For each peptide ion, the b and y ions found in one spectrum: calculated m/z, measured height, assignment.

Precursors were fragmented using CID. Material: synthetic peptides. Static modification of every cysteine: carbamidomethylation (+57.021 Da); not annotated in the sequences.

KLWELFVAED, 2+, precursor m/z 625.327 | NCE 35
916.529;100 = b7 / 558.808;82 = b9++
987.566;71 = b8 / 670.392;59 = b5
817.461;58 = b6 / 580.261;46 = y5
334.124;29 = y3 / 433.193;28 = y4
494.287;18 = b8++ / 693.345;18 = y6
557.308;17 = b4 / 263.087;14 = y2
1116.609;14 = b9 / 428.266;12 = b3
822.388;8 = y7 / 458.768;6 = b7++
1008.467;6 = y8 / 242.186;2 = b2

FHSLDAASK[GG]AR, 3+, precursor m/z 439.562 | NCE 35
575.326;100 = y4 / 288.167;54 = y4++
359.204;49 = y6++ / 600.278;43 = b5
246.156;41 = y2 / 516.775;38 = y9++
488.294;36 = y3 / 671.315;34 = b6
742.352;33 = b7 / 285.135;28 = b2
372.167;28 = b3 / 415.196;25 = b8++
323.685;21 = y5++ / 536.265;21 = b9++
571.783;19 = b10++ / 336.161;13 = b6++
646.363;9 = y5 / 175.119;8 = y1
243.129;6 = b4++ / 244.651;6 = y3++
485.251;5 = b4 / 585.305;5 = y10++
829.384;3 = b8 / 416.717;2 = y7++
473.259;2 = y8++ / 717.400;2 = y6
143.071;1 = b2++ / 300.642;1 = b5++
832.427;1 = y7

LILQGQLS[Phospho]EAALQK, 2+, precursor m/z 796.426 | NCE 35
683.342;100 = y12++ / 1124.535;55 = y10
826.371;29 = y7 / 626.800;28 = y11++
766.482;27 = b7 / 388.255;24 = y3
459.293;24 = y4 / 653.398;21 = b6
939.455;19 = y8 / 530.330;17 = y5
659.372;17 = y6 / 739.884;14 = y13++
1204.597;11 = b11 / 1317.681;11 = b12
525.340;10 = b5 / 1445.740;10 = b13
275.171;9 = y2 / 340.259;8 = b3
468.318;8 = b4 / 1133.560;8 = b10
1365.677;7 = y12 / 933.481;5 = b8
227.175;3 = b2 / 562.771;3 = y10++
1062.523;3 = b9 / 413.689;2 = y7++
470.231;1 = y8++ / 534.260;1 = y9++
1252.593;1 = y11

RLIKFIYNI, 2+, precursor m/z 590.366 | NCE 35
771.524;100 = b6 / 524.819;76 = b8++
934.587;72 = b7 / 511.371;66 = b4
383.277;50 = b3 / 658.440;32 = b5
467.797;31 = b7++ / 246.145;23 = y2
409.208;22 = y3 / 512.315;14 = y8++
522.292;10 = y4 / 797.456;8 = y6
669.361;6 = y5 / 270.192;5 = b2
1048.630;5 = b8 / 386.266;4 = b6++
910.540;3 = y7 / 1023.624;3 = y8
399.231;1 = y6++ / 455.773;1 = y7++

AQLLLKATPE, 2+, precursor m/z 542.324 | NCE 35
839.535;100 = b8 / 245.113;60 = y2
884.545;38 = y8 / 658.377;28 = y6
771.461;28 = y7 / 313.187;17 = b3
200.103;13 = b2 / 426.271;13 = b4
738.487;5 = b7 / 346.161;4 = y3
468.797;3 = b9++ / 442.776;2 = y8++
667.450;2 = b6 / 417.198;1 = y4
506.806;1 = y9++

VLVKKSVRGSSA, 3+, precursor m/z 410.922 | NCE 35
509.804;100 = y10++ / 566.346;23 = y11++
571.356;13 = b11++ / 213.160;7 = b2
377.763;7 = b7++ / 460.270;6 = y9++
791.437;4 = y8 / 527.840;3 = b10++
663.342;3 = y7 / 396.222;2 = y8++
568.418;2 = b5 / 477.242;1 = y5
576.310;1 = y6

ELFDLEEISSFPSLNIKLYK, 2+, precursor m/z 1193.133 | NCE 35
1075.651;100 = y9 / 1396.783;68 = y12
1076.515;54 = b9 / 1309.751;27 = y11
1222.719;25 = y10 / 1509.868;21 = y13
1310.615;19 = b11 / 941.022;17 = y16++
989.483;16 = b8 / 876.399;15 = b7
1638.910;14 = y14 / 747.356;9 = b6
778.482;9 = y6 / 1072.070;7 = y18++
1767.953;6 = y15 / 551.355;5 = y4
998.536;5 = y17++ / 1163.547;5 = b10
423.260;4 = y3 / 978.598;4 = y8
1128.612;4 = y19++ / 505.229;3 = b4
618.313;3 = b5 / 664.439;3 = y5
884.480;3 = y15++ / 891.566;3 = y7
1120.080;2 = b19++ / 1834.911;2 = b16
1881.037;1 = y16

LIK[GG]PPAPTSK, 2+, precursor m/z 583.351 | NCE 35
697.388;100 = y7 / 470.267;87 = y8++
469.313;74 = b3 / 939.526;8 = y8
526.809;6 = y9++ / 432.245;4 = y4
227.175;3 = b2 / 600.335;3 = y6
734.456;3 = b6 / 566.366;1 = b4

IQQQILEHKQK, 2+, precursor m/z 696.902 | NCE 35
623.849;100 = b10++ / 782.452;82 = y6
540.325;75 = y4 / 1118.632;72 = b9
669.368;62 = y5 / 895.536;48 = y7
576.330;47 = y9++ / 1151.653;46 = y9
990.537;40 = b8 / 1023.595;32 = y8
242.150;27 = b2 / 611.351;27 = b5
640.359;26 = y10++ / 403.266;21 = y3
559.819;21 = b9++ / 853.478;21 = b7
275.171;18 = y2 / 370.208;18 = b3
498.267;18 = b4 / 724.435;13 = b6
1246.690;7 = b10 / 512.301;3 = y8++
335.188;1 = y5++

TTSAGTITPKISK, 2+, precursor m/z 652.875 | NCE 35
551.827;100 = y11++ / 673.424;60 = y6
944.578;58 = y9 / 572.377;50 = y5
786.508;46 = y7 / 887.556;31 = y8
1102.647;26 = y11 / 1071.604;19 = b11
508.311;17 = y10++ / 1015.615;15 = y10
602.351;12 = y12++ / 1158.636;12 = b12
234.145;11 = y2 / 347.229;6 = y3
444.282;6 = y8++ / 472.792;6 = y9++
519.241;4 = b6 / 579.822;4 = b12++
632.325;4 = b7 / 733.373;4 = b8
203.103;3 = b2 / 290.135;3 = b3
361.172;3 = b4 / 475.324;3 = y4
958.520;3 = b10 / 418.193;1 = b5

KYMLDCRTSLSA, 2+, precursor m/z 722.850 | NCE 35
794.383;100 = y7 / 678.326;84 = b11++
634.352;65 = y6 / 651.317;56 = b5
1153.534;54 = y10 / 1316.597;46 = y11
909.409;44 = y8 / 1022.494;33 = y9
578.268;13 = b9++ / 658.802;13 = y11++
536.290;11 = b4 / 423.206;5 = b3
534.752;5 = b8++ / 577.271;5 = y10++
292.166;4 = b2 / 967.449;4 = b7
406.177;3 = b6++ / 478.251;3 = y5
811.348;3 = b6 / 1068.496;3 = b8
1155.529;3 = b9 / 1268.613;3 = b10
290.171;2 = y3 / 484.228;2 = b7++
511.750;2 = y9++ / 455.208;1 = y8++

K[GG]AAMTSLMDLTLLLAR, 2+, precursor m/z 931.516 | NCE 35
1346.771;100 = y12 / 1245.724;88 = y11
1548.849;73 = y14 / 1045.607;69 = y9
914.567;64 = y8 / 1477.812;56 = y13
799.540;47 = y7 / 1158.692;45 = y10
817.424;39 = b7 / 686.456;38 = y6
617.308;34 = b5 / 516.260;31 = b4
385.219;29 = b3 / 472.324;27 = y4
1063.491;26 = b9 / 1176.575;22 = b10
585.408;20 = y5 / 1503.791;20 = b13
359.240;18 = y3 / 948.464;18 = b8
704.340;16 = b6 / 1390.707;14 = b12
1616.875;14 = b14 / 314.182;13 = b2
1277.623;12 = b11 / 1619.886;7 = y15
1687.912;7 = b15 / 774.928;4 = y14++
588.791;3 = b10++ / 474.736;2 = b8++
673.889;2 = y12++ / 808.941;2 = b14++
810.447;2 = y15++ / 639.315;1 = b11++
752.399;1 = b13++ / 844.460;1 = b15++